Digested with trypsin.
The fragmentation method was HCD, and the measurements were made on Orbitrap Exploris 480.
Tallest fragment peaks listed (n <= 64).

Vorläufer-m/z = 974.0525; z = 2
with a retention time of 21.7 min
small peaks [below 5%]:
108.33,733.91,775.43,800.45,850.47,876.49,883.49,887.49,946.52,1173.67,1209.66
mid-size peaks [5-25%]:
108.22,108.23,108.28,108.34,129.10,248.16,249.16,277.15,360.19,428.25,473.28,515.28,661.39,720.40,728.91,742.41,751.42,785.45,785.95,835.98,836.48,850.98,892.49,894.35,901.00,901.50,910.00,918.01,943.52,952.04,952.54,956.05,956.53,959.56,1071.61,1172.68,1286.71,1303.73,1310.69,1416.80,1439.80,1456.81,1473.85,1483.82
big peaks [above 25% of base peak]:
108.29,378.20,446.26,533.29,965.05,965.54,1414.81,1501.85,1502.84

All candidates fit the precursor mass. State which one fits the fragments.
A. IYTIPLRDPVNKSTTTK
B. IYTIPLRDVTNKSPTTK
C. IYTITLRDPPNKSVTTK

B, namely IYTIPLRDVTNKSPTTK. Matched ions (b and y): 9 for A, 20 for B and 9 for C.

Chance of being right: 0.99
Peak labels:
y1-H2O	129.10
y2	248.16
a2	249.16
b2	277.15
b3-H2O	360.19
b3	378.20
y4-H2O	428.25
y4	446.26
b4-H2O	473.28
y5-H2O	515.28
y5	533.29
y6	661.39
y13-NH3²⁺	720.40
y13²⁺	728.91
b13-H2O²⁺	742.41
b13²⁺	751.42
y7	775.43
y14²⁺	785.45
y14²⁺ 13C	785.95
y15²⁺	835.98
y15²⁺ 13C	836.48
b15²⁺	850.47
b15²⁺ 13C	850.98
y8	876.49
b16-NH3²⁺	892.49
b16²⁺	901.00
b16²⁺ 13C	901.50
parent-H2O²⁺	965.05
parent-NH3²⁺	965.54
b9	1071.61
b10	1172.68
b11	1286.71
b12	1414.81
y13-NH3	1439.80
y13	1456.81
a13	1473.85
b13-H2O	1483.82
b13	1501.85
b13 13C	1502.84